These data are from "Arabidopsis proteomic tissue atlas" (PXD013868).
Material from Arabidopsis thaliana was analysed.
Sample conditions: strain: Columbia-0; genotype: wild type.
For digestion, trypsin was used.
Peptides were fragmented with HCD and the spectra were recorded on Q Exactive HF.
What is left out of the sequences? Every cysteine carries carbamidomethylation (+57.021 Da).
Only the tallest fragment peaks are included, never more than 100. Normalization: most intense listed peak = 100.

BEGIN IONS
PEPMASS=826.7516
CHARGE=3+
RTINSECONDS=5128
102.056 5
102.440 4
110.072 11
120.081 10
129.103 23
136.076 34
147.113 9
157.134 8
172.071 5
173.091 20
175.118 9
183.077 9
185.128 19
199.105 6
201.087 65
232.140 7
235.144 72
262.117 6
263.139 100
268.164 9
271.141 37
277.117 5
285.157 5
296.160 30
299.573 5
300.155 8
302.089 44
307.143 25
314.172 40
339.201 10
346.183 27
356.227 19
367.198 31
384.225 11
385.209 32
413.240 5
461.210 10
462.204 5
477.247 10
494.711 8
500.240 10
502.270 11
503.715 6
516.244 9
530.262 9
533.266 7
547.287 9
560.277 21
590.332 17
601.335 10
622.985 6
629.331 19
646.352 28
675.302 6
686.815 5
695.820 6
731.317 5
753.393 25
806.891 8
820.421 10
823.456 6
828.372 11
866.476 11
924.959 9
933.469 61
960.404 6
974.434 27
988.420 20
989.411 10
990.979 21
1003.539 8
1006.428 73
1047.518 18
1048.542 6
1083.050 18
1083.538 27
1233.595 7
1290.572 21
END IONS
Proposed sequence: EAIALDPEHTANNVHLYLGLCK (99%)
PTMs: only the fixed ones
Chemical formula: C109H172N30O34S
Calculated monoisotopic mass: 2477.2373 Da
Precursor mass error: -1.7 ppm
Bond coverage: 13 of 21
Measured neutral mass: 2477.233 Da
Fragment matches: [(147.113, "y_1"), (307.143, "y_2"), (477.247, "y_4"), (590.332, "y_5"), (753.393, "y_6"), (866.476, "y_7"), (1003.539, "y_8"), (502.270, "y_8^2+"), (820.421, "y_14^2+"), (933.469, "y_16^2+"), (990.979, "y_17^2+"), (1047.518, "y_18^2+"), (1083.050, "y_19^2+"), (201.087, "b_2"), (314.172, "b_3"), (385.209, "b_4"), (806.891, "b_15^2+"), (129.103, "y_1-H2O"), (924.959, "y_16-NH3^2+"), (183.077, "b_2-H2O"), (296.160, "b_3-H2O"), (367.198, "b_4-H2O"), (530.262, "b_10-H2O^2+"), (102.056, "a_1"), (173.091, "a_2"), (300.155, "int(ALD)"), (413.240, "int(IALD)"), (110.072, "immonium H"), (136.076, "immonium Y")]